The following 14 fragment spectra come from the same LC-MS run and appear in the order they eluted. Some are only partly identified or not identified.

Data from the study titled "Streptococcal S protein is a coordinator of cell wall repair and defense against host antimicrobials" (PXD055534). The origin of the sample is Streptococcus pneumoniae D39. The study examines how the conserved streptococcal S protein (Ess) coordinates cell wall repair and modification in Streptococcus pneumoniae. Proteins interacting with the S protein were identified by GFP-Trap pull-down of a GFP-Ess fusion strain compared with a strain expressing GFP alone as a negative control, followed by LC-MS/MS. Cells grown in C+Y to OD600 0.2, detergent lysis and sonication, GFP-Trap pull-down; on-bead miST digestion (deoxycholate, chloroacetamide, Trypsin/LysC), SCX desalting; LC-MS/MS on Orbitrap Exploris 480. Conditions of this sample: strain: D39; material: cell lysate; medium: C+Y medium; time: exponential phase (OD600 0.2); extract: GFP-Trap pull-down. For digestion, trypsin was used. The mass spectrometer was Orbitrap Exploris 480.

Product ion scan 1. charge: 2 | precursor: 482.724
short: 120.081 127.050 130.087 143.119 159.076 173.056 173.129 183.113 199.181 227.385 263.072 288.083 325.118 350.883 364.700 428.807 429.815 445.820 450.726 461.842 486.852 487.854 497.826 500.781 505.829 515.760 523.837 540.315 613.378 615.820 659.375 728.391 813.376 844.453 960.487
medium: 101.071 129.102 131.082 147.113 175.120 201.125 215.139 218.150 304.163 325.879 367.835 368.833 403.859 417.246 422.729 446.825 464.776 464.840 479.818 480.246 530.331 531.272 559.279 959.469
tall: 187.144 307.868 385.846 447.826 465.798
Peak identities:
175.120 y(1) +R
304.163 y(2) +E
417.246 y(3) +I
530.331 y(4) +I
173.056 b(2) +GD
288.083 b(3) +D
728.391 y(6)-CH4SO
450.726 precursor-CH4SO++
Best match: GDDM[+15.9949]IIER
Probability correct: 0.90
Calculated mass: 963.4331 Da

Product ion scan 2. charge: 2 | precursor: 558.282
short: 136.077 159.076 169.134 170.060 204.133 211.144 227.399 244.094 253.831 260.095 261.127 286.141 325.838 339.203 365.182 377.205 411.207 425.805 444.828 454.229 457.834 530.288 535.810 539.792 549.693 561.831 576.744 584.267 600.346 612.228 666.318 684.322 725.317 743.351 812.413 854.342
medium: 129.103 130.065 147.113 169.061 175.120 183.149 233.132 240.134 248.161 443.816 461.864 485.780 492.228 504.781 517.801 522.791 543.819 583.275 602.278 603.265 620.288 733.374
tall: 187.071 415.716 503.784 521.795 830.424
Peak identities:
147.113 y(1) +K
248.161 y(2) +T
377.205 y(3) +E
492.228 y(4) +D
620.288 y(5) +Q
733.374 y(6) +I
830.424 y(7) +P
415.716 y(7)++
187.071 b(2) +EG
286.141 b(3) +V
129.103 y(1)-H2O
602.278 y(5)-H2O
603.265 y(5)-NH3
812.413 y(7)-H2O
169.061 b(2)-H2O
365.182 b(4)-H2O
159.076 a(2)
183.149 int PI-CO
211.144 int PI
244.094 int QD
339.203 int PIQ
454.229 int PIQD
583.275 int PIQDE
684.322 int PIQDET
Best match: EGVPIQDETK
Probability correct: 0.99
Calculated mass: 1114.5506 Da

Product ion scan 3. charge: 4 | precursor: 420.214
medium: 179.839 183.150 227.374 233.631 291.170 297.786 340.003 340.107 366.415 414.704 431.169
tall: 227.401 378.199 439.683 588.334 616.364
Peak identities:
291.170 y(3) +GSK
378.199 y(4) +S
588.334 y(6) +PI
439.683 b(7)++
431.169 b(7)-NH3++
Best match: WHQHSSDIVPISGSK
Probability correct: 0.90
Calculated mass: 1676.8271 Da

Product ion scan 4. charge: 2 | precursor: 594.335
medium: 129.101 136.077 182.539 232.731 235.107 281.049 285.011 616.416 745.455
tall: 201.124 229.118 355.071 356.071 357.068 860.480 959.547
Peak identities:
616.416 y(5)
745.455 y(6) +E
860.480 y(7) +D
959.547 y(8) +V
229.118 b(2) +EV
201.124 a(2)
Best match: EVVDELTVKR
Probability correct: 0.90
Calculated mass: 1186.6558 Da

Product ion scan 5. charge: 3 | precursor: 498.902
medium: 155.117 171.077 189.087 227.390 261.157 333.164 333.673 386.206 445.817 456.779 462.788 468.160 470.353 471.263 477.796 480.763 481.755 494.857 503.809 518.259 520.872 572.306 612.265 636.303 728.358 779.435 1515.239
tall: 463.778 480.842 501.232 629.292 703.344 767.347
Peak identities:
261.157 y(3) +GGK
636.303 y(6) +DM[+15.9949]L
767.347 y(7) +M
386.206 b(4)
501.232 b(5) +D
629.292 b(6) +Q
728.358 b(7) +V
572.306 y(6)-CH4SO
703.344 y(7)-CH4SO
612.265 b(6)-NH3
Best match: KGEADQVMDM[+15.9949]LGGK
Probability correct: 0.90
Calculated mass: 1493.6854 Da

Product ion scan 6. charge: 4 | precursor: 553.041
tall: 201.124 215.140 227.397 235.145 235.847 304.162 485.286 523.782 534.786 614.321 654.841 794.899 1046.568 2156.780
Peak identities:
304.162 y(2) +ER
1046.568 y(9)
523.782 y(9)++
654.841 y(11)++ +YV
485.286 b(4)
614.321 b(5) +E
201.124 int LS
Best match: RLSQETSVYVTGIVKEDER
Probability correct: 0.90
Calculated mass: 2208.1386 Da

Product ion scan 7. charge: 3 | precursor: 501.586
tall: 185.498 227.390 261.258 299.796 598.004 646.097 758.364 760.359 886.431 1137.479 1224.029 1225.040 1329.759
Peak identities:
758.364 y(6)
886.431 y(7) +Q
Best match: ATISMIQSMVEHR
Probability correct: 0.60

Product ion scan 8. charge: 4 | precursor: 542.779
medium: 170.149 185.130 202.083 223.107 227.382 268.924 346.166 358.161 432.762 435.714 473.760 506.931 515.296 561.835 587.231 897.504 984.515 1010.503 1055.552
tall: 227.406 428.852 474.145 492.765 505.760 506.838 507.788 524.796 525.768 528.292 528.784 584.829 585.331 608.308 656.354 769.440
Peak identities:
656.354 y(5)
769.440 y(6) +I
897.504 y(7) +Q
984.515 y(8) +S
492.765 y(8)++
1055.552 y(9) +A
528.292 y(9)++
584.829 y(10)++ +I
474.145 b(4)
587.231 b(5) +L
202.083 a(2)
358.161 int DEL
585.331 y(10)++ M+1
Best match: NDDELLSNVIASQIESHKR
Probability correct: 0.90
Calculated mass: 2167.0869 Da

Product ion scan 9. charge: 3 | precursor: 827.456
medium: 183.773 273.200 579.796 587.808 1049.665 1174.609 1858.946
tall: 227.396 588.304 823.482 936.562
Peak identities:
823.482 y(7)
936.562 y(8) +I
1049.665 y(9) +I
1174.609 b(11)
587.808 b(11)++
Best match: VRPHAAEIANDAWIIGHLDLIR
Probability correct: 0.60

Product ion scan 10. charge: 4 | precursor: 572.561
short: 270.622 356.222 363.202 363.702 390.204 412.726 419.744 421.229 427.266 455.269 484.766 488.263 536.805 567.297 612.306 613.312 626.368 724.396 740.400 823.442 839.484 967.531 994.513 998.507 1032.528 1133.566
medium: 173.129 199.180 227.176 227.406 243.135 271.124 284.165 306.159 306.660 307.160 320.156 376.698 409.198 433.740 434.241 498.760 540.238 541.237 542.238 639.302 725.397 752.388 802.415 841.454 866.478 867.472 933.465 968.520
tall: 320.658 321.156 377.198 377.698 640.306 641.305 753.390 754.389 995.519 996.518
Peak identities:
488.263 y(4)
802.415 y(7) +SNL
933.465 y(8) +M
1032.528 y(9) +V
1133.566 y(10) +T
567.297 y(10)++
427.266 b(4)
626.368 b(6) +AQ
740.400 b(7) +N
841.454 b(8) +T
421.229 b(8)++
823.442 b(8)-H2O
Best match: KGQLAQNTIVTTVMSNLGFHK
Probability correct: 0.90
Calculated mass: 2286.2154 Da

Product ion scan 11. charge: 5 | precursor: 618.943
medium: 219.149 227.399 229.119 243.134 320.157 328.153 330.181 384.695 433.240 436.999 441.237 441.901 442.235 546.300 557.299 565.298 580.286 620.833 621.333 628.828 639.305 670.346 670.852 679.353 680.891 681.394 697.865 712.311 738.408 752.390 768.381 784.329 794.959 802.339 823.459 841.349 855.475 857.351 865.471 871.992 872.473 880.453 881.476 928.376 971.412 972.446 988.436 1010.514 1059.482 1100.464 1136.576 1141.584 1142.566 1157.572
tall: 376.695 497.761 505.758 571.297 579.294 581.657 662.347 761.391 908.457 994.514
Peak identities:
855.475 y(7)
546.300 y(9)++ +HV
680.891 y(12)++ +GLV
738.408 y(13)++ +D
823.459 y(15)++ +GI
871.992 y(16)++ +P
581.657 y(16)+++
761.391 b(7)
908.457 b(8) +F
1136.576 b(10) +VE
681.394 y(12)++ M+1
Best match: RLTDFGAFVEVLPGIDGLVHVSQISHKR
Probability correct: 0.90
Calculated mass: 3089.6774 Da

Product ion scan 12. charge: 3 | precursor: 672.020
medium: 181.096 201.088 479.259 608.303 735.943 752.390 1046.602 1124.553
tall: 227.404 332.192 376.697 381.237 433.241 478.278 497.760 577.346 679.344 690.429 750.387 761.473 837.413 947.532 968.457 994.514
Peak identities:
332.192 y(3) +GQK
479.259 y(4) +F
608.303 y(5) +E
679.344 y(6) +A
750.387 y(7) +A
837.413 y(8) +S
968.457 y(9) +M
1124.553 y(11) +GV
478.278 b(4)
577.346 b(5) +V
690.429 b(6) +L
761.473 b(7) +A
381.237 b(7)++
947.532 b(9) +EG
1046.602 b(10) +V
201.088 int AE
Best match: HNIIVLAEGVMSAAEFGQK
Probability correct: 0.99
Calculated mass: 2013.0353 Da

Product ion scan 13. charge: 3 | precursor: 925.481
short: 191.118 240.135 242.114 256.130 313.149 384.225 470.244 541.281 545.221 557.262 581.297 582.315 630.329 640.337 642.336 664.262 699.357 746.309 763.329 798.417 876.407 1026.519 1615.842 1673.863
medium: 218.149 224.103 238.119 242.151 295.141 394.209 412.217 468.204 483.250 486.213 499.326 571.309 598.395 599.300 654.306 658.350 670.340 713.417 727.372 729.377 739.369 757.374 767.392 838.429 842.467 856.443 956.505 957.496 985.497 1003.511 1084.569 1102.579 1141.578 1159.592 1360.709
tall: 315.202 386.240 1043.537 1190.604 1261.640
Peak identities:
218.149 y(2) +AK
315.202 y(3) +P
386.240 y(4) +A
499.326 y(5) +I
598.395 y(6) +V
713.417 y(7) +D
842.467 y(8) +E
956.505 y(9) +N
1043.537 y(10) +S
1190.604 y(11) +F
1261.640 y(12) +A
1360.709 y(13) +V
1615.842 y(16) +PSA
242.151 b(3) +AGL
486.213 b(5) +ED
599.300 b(6) +L
670.340 b(7) +A
757.374 b(8) +S
856.443 b(9) +V
1003.511 b(10) +F
1102.579 b(11) +V
1159.592 b(12) +G
470.244 y(9)-NH3++
1026.519 y(10)-NH3
468.204 b(5)-H2O
581.297 b(6)-H2O
739.369 b(8)-H2O
838.429 b(9)-H2O
985.497 b(10)-H2O
1084.569 b(11)-H2O
1141.578 b(12)-H2O
571.309 a(6)
729.377 a(8)
224.103 int GPS-H2O
238.119 int PSA-H2O
240.135 int APA
242.114 int GPS
256.130 int PSA
313.149 int GPSA
Best match: AGLEDLASVFVGPSAVAFSNEDVIAPAK
Probability correct: 0.99
Calculated mass: 2773.4174 Da

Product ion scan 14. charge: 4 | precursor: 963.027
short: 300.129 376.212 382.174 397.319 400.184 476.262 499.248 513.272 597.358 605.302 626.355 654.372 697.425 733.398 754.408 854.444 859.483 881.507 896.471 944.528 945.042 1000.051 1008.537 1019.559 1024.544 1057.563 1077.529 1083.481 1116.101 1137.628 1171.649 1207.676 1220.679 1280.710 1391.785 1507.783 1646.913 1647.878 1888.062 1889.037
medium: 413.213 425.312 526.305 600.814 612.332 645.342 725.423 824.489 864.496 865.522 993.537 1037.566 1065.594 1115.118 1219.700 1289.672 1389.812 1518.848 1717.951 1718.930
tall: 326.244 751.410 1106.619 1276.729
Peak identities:
413.213 y(3) +HEK
526.305 y(4) +L
751.410 y(6) +PQ
376.212 y(6)++
864.496 y(7) +I
993.537 y(8) +E
1106.619 y(9) +I
1219.700 y(10) +I
1276.729 y(11) +G
1389.812 y(12) +L
1518.848 y(13) +E
1646.913 y(14) +Q
1717.951 y(15) +A
859.483 y(15)++
1888.062 y(17) +GI
944.528 y(17)++
1065.594 y(19)++ +NQ
1115.118 y(20)++ +V
1171.649 y(21)++ +L
1280.710 y(23)++ +FA
326.244 b(3) +VIL
425.312 b(4) +V
597.358 b(6) +GD
725.423 b(8) +GA
824.489 b(9) +V
881.507 b(10) +G
1289.672 b(14)
1507.783 b(16) +FA
733.398 y(6)-H2O
1000.051 y(18)-NH3++
1037.566 b(12)-H2O
397.319 a(4)
697.425 a(8)
300.129 int NQG
382.174 int YAF
476.262 int PQLH
605.302 int PQLHE
Best match: VILVGDGAVGSSYAFALVNQGIAQELGIIEIPQLHEK
Probability correct: 0.99
Calculated mass: 3848.0724 Da